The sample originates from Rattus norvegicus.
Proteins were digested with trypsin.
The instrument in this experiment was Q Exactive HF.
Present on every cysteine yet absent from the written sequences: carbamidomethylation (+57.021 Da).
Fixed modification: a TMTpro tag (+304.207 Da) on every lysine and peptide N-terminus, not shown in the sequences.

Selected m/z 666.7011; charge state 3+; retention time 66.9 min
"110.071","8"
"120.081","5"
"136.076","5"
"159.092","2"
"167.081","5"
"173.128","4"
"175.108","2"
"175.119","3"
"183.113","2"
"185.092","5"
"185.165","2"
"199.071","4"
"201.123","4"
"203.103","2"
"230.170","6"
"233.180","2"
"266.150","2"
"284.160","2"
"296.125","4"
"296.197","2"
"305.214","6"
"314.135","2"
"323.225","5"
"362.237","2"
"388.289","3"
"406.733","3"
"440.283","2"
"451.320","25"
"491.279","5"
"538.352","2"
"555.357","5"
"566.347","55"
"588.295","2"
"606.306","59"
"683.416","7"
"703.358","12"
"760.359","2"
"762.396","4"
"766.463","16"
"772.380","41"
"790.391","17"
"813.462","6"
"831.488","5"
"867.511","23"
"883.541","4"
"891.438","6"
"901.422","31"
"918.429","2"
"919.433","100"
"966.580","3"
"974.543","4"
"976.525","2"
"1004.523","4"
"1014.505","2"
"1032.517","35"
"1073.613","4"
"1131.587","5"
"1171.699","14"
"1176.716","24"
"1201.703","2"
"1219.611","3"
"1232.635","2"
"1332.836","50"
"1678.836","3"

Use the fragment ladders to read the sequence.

For precursor m/z 666.7011 and charge 3+: neutral mass 1997.081 Da.

The y series is read from the C-terminus and starts from water plus a proton (19.018):
y1 451.320: +432.302 = K(+304.21)
y2 566.347: +115.027 = D
y4 766.463: +200.116 = a gap that could be L/I + S, or T + V
y5 867.511: +101.048 = T
y6 966.580: +99.069 = V
Final y -> MH+: 1031.51 = an unread stretch

b ladder (N-terminus first), start = proton (1.007):
b1 362.237: +361.230 = G with the terminal +304.21
b2 491.279: +129.042 = E
b3 606.306: +115.027 = D
b4 703.358: +97.052 = P
b5 790.391: +87.033 = S
b6 919.433: +129.042 = E
b7 1032.517: +113.084 = L/I
b8 1131.587: +99.070 = V
b9 1232.635: +101.048 = T

These singly charged ions give only part of the sequence: GEDPSELVT<200.116>DK. L stands for leucine or isoleucine, which have the same mass.

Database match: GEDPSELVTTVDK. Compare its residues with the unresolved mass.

The gap of 200.116 is TV, calculated 200.116.
Its calculated mass is 1997.081 Da, and the precursor gives 1997.081.

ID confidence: very high, 99%
Labelled peaks: 167.081 int(PS-H2O) | 173.128 int(VT-CO) | 175.108 int(TT-CO) | 183.113 int(VT-H2O) | 185.092 int(PS) | 201.123 int(VT) | 203.103 int(TT) | 296.125 int(PSE-H2O) | 305.214 cleaved tag | 314.135 int(PSE) | 362.237 b1 | 451.320 y1 | 491.279 b2 | 566.347 y2 | 588.295 b3-H2O | 606.306 b3 | 703.358 b4 | 762.396 a5 | 766.463 y4 | 772.380 b5-H2O | 790.391 b5 | 867.511 y5 | 891.438 a6 | 901.422 b6-H2O | 919.433 b6 | 966.580 y6 | 1004.523 a7 | 1014.505 b7-H2O | 1032.517 b7 | 1131.587 b8 | 1232.635 b9